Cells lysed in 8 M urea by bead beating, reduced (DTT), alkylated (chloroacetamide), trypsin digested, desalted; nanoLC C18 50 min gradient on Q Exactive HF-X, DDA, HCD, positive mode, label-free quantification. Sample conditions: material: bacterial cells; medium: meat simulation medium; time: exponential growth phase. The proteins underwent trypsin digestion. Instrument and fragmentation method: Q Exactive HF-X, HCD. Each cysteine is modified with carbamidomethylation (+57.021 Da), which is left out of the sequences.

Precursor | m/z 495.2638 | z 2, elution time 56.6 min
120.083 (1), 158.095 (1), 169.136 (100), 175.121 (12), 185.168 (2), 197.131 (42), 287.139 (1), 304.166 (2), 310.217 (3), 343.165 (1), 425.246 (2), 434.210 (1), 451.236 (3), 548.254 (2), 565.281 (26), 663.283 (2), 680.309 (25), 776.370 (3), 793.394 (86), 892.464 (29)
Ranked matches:
1. PVLDNFER (0.99)
Molecular formula: C44H68N12O14
Theoretical neutral mass: 988.4978 Da
Precursor error: +15.4 ppm
Share of listed intensity explained: 99%
Measured neutral mass: 988.513 Da
Termini: one end was not made by the enzyme
Order taken from the database: none
Ion assignments:
120.083: imm. F
158.095: y1-NH3
169.136: a2
175.121: y1
197.131: b2
287.139: y2-NH3
304.166: y2
310.217: b3
343.165: LDN internal
425.246: b4
434.210: y3-NH3
451.236: y3
548.254: y4-NH3
565.281: y4
663.283: y5-NH3
680.309: y5
776.370: y6-NH3
793.394: y6
892.464: y7